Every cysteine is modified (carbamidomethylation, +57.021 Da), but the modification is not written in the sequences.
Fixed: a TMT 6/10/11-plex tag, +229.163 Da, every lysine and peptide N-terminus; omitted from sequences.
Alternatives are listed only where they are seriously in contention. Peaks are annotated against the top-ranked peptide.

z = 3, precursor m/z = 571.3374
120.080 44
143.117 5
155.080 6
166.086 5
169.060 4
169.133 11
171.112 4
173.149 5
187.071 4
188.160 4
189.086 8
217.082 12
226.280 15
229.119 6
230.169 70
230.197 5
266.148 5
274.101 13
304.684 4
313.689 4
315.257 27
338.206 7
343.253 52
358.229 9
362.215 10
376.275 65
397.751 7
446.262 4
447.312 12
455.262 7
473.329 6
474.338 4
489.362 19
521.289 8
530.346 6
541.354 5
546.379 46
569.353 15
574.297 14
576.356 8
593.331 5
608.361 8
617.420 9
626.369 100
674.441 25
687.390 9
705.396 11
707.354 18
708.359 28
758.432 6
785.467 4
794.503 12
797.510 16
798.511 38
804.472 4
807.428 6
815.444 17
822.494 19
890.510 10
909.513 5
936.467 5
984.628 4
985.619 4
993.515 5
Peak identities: 376.275 [y1 +K], 489.362 [y2 +L], 546.379 [y3 +G], 617.420 [y4 +A], 674.441 [y5 +G], 890.510 [y7 +SE], 343.253 [b1 +L], 569.353 [b3 +PE], 626.369 [b4 +G], 822.494 [b6 +PV], 909.513 [b7 +S], 785.467 [y6-H2O], 608.361 [b4-H2O], 804.472 [b6-H2O], 315.257 [a1], 541.354 [a3], 143.117 [internal GL-CO], 155.080 [internal GP], 169.060 [internal EG-H2O], 171.112 [internal GL], 187.071 [internal EG], 189.086 [internal SE-CO], 217.082 [internal SE], 274.101 [internal SEG], 230.169 [tag ion]
Best hit: LPEGPVSEGAGLK, probability 99%
Share of listed intensity explained: 58%; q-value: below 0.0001; From protein: Protein AHNAK2 (AHNAK2, Q8IVF2); Location: 1561-1573; Organism: Homo sapiens; Neutral mass: 1710.990 Da; Order not fixed by the main ion series: P2-E3, P5-V6

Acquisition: Organism(s): Homo sapiens. Experimental condition: strain: SaOS-2; material: osteosarcoma cells; tmt mix: MST4 overexpression and empty vector control, three replicates each. Peptides were produced with trypsin as the protease. These are HCD spectra acquired on Orbitrap Fusion.